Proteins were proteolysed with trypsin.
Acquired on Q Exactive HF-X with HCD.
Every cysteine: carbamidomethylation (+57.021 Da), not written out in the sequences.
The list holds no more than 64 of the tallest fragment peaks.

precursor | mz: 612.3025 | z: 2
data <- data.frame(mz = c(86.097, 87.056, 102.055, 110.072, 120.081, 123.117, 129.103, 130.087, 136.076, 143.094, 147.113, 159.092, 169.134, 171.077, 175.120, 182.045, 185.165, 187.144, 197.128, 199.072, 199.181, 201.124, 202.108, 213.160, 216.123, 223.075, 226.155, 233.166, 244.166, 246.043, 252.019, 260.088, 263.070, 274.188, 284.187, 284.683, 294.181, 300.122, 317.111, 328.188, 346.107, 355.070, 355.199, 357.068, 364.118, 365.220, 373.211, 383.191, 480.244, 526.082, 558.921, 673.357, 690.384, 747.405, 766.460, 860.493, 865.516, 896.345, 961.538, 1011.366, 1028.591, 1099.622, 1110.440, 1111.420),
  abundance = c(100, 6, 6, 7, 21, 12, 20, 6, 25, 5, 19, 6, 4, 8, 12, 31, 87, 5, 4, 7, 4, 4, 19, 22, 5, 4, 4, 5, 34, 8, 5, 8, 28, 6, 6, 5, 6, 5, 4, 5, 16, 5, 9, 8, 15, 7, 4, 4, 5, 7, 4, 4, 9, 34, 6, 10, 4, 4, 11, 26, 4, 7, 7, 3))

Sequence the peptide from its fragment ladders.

Taking the precursor at m/z 612.3025 with its charge of 2+, we get a neutral mass of 1222.590 Da.

Reading the y ions from the C-terminus, with water plus a proton (19.018) as the start:
y1 147.113: +128.095 = K
y2 294.181: +147.068 = F
y3 365.220: +71.039 = A
y4 480.244: +115.024 = D
y6 690.384: +210.140 = tentatively L/I + P, order unknown
y7 747.405: +57.021 = G
y8 860.493: +113.088 = L/I
y9 961.538: +101.045 = T
What remains between the final y ion and the whole peptide (MH+)? 262.06 = tentatively D + M(+15.99), order unknown

The b-ion series, read from the N-terminus, with a start of 1.007 (one proton):
b2 263.070: +262.063 = tentatively D + M(+15.99), or M + M, order unknown
b3 364.118: +101.048 = T

The steps fix (262.063 Da)TLG(210.140 Da)DAFK, where a mass stands for residues that they leave open. Any L could be I.

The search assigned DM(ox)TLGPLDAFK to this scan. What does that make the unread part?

262.063 = DM(ox) (calculated 262.062)
210.140 = PL (calculated 210.137)
Peptide mass: 1222.590 Da (calculated).

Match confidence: firm
What each peak is:
mz,ion
147.113,y(1)
294.181,y(2)
365.220,y(3)
480.244,y(4)
690.384,y(6)
747.405,y(7)
860.493,y(8)
961.538,y(9)
263.070,b(2)
364.118,b(3)
129.103,y(1)-18
130.087,y(1)-17
673.357,y(6)-17
199.072,b(2)-64
300.122,b(3)-64
346.107,b(3)-18
383.191,internal GPLD
86.097,imm L/I
120.081,imm F